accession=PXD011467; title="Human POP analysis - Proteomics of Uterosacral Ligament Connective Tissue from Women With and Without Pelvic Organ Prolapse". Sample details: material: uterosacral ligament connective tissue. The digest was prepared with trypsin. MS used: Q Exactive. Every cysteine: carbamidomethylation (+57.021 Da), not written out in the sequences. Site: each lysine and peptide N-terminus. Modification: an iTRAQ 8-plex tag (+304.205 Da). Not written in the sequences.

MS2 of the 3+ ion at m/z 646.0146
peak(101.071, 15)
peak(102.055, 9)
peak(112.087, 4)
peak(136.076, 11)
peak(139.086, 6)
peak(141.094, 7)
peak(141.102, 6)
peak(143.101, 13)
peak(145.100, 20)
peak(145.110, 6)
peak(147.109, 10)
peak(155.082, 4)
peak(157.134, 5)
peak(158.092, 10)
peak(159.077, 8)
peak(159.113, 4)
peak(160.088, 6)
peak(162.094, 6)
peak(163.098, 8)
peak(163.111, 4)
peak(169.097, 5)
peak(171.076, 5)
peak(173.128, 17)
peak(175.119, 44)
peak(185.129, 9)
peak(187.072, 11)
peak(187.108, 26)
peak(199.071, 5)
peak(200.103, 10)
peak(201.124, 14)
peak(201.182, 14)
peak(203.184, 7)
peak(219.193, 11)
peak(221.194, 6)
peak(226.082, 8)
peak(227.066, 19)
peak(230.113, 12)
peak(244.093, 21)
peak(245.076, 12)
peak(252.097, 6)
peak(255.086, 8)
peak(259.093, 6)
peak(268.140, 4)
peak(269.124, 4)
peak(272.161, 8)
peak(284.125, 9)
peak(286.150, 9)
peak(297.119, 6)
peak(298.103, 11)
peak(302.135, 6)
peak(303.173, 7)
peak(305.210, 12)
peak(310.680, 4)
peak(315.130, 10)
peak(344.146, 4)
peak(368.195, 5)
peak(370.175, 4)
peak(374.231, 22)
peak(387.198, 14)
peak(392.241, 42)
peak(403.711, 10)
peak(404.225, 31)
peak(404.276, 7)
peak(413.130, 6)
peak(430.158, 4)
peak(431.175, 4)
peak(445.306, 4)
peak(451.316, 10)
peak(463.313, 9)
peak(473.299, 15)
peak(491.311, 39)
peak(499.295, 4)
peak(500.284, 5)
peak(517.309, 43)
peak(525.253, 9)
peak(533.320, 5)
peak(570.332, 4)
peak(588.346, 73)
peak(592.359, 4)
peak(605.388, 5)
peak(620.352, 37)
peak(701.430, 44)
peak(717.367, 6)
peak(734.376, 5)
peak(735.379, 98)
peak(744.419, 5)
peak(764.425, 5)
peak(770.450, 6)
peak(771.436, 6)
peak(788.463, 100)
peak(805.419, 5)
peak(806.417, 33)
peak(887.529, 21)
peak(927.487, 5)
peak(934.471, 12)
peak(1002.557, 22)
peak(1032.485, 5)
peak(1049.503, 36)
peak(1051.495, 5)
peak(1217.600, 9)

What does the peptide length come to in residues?
Peptide length = 15 residues.

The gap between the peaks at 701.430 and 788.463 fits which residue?
The interval measures 87.033 and matches serine (S), residue mass 87.032.

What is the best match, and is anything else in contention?
SVEDAQDVSLALTQR
Posterior probability: 99%

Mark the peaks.
175.119: y1, 303.173: y2, 404.225: y3, 517.309: y4, 588.346: y5, 701.430: y6, 788.463: y7, 887.529: y8, 1002.557: y9, 392.241: b1, 491.311: b2, 620.352: b3, 735.379: b4, 806.417: b5, 934.471: b6, 1049.503: b7, 158.092: y1-NH3, 286.150: y2-NH3, 387.198: y3-NH3, 499.295: y4-H2O, 500.284: y4-NH3, 570.332: y5-H2O, 770.450: y7-H2O, 771.436: y7-NH3, 473.299: b2-H2O, 717.367: b4-H2O, 1032.485: b7-NH3, 1217.600: b9-H2O, 463.313: a2, 592.359: a3, 157.134: int. LA-CO, 159.077: int. DA-CO, 159.113: int. VS-CO, 169.097: int. VS-H2O, 173.128: int. SL-CO, 185.129: int. LA, 187.072: int. DA, 187.108: int. VS, 200.103: int. AQ, 201.124: int. SL, 227.066: int. ED-H2O, 230.113: int. TQ, 244.093: int. QD, 245.076: int. ED, 272.161: int. SLA, 284.125: int. DVS-H2O, 302.135: int. DVS, 315.130: int. DAQ, 344.146: int. VED, 430.158: int. DAQD, 101.071: immonium Q, 102.055: immonium E, 112.087: immonium R-NH3, 305.210: whole tag

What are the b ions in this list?
b1, b2, b3, b4, b5, b6 and b7.

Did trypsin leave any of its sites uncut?
None were missed.

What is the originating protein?
Collagen alpha-3(VI) chain (COL6A3, P12111), residues 1755 to 1769.

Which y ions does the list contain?
y1, y2, y3, y4, y5, y6, y7, y8 and y9.